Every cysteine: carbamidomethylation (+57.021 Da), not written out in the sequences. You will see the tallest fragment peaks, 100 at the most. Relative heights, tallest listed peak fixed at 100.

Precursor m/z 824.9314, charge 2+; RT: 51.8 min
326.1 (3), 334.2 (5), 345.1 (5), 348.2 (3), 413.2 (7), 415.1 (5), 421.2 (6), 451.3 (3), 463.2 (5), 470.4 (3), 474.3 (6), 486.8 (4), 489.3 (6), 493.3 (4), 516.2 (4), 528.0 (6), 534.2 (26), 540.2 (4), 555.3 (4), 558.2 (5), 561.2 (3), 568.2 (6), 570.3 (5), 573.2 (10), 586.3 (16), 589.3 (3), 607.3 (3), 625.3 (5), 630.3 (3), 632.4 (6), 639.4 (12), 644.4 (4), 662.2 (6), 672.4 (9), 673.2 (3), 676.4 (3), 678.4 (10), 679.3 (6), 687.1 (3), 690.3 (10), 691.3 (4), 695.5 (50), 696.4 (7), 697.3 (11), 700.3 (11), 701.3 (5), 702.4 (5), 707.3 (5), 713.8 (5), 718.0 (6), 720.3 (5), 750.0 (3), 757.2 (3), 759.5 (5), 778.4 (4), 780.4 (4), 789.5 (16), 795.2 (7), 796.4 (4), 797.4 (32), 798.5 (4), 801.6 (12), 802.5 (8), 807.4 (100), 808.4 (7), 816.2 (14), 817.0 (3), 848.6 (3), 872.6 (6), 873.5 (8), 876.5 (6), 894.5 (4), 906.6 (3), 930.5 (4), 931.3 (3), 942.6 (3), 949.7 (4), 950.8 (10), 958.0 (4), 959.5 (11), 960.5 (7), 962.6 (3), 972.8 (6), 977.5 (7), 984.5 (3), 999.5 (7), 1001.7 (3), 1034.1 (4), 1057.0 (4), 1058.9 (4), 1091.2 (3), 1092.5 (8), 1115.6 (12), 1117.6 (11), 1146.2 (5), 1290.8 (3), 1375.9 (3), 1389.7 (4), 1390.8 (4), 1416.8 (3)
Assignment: TGVYLGVSATNPVN[+0.9840]GAK, 90%
Mods: deamidation on N14
Molecular formula: C72H117N19O25
Theoretical neutral mass: 1647.8468 Da
Matched intensity: 23%
Protein's organism: Cutibacterium granulosum
Stretches of unproven order: T1-Y4, G6-V7, S8-A9, V13-K17
Ions assigned:
mz,ion
421.2,b4
489.3,y5
516.2,b5-H2O
534.2,b5
573.2,b6-H2O
586.3,y6
672.4,b7-H2O
673.2,b7-H2O 13C
690.3,b7
691.3,b7 13C
700.3,y7
701.3,y7 13C
801.6,y8
802.5,y8 13C
816.2,p-H2O++
848.6,b9
959.5,y10
960.5,y10 13C
1115.6,y12

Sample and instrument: Species of origin: Cutibacterium granulosum DSM 20700. Digestion protease: trypsin. Fragmentation by CID; spectra measured on Orbitrap Fusion Lumos. Low-resolution MS/MS; allow 0.5 m/z on fragment masses.